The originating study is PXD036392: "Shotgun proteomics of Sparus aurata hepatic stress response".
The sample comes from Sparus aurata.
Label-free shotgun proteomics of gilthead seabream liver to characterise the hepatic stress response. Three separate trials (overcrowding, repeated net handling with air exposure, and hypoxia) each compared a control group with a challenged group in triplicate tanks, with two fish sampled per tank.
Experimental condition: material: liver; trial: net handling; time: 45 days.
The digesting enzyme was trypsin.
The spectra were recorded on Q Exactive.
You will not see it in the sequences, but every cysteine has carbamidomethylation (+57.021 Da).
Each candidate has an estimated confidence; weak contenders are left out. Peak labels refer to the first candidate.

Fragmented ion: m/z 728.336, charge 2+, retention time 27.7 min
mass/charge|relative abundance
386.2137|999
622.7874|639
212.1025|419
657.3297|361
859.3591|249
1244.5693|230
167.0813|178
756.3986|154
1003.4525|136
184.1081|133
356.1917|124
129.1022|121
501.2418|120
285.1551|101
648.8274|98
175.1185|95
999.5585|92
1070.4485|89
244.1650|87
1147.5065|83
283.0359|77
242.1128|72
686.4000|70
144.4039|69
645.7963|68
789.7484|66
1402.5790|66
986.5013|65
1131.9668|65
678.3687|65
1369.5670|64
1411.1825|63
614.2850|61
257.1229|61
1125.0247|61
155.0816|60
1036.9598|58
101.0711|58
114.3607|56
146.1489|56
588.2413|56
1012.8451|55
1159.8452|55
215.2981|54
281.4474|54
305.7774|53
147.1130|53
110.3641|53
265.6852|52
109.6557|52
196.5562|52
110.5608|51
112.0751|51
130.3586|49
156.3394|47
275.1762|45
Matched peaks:
175.1185 → y1+
386.2137 → y3+
501.2418 → y4+
657.3297 → y6+
756.3986 → y7+
1003.4525 → y9+
1147.5065 → y11+
1244.5693 → y12+
622.7874 → y12++
212.1025 → b2+
1070.4485 → b11+
184.1081 → a2+
155.0816 → internal-PG
242.1128 → internal-PGS
588.2413 → internal-PGSSCV
ID: PNPGSSCVGVDPNR (prob. 99%)
Modifications: only the fixed ones | Molecular formula: C58H94N20O22S | Calculated mass: 1454.6572 Da | Intensity explained: 55% | From protein: Carboxypeptidase A1 (CPA1, A0A671V027) | Neutral mass: 1454.657 Da | Order not shown by the fragments: P1-N2, G4-S5, S6-C7, G9-V10, P12-N13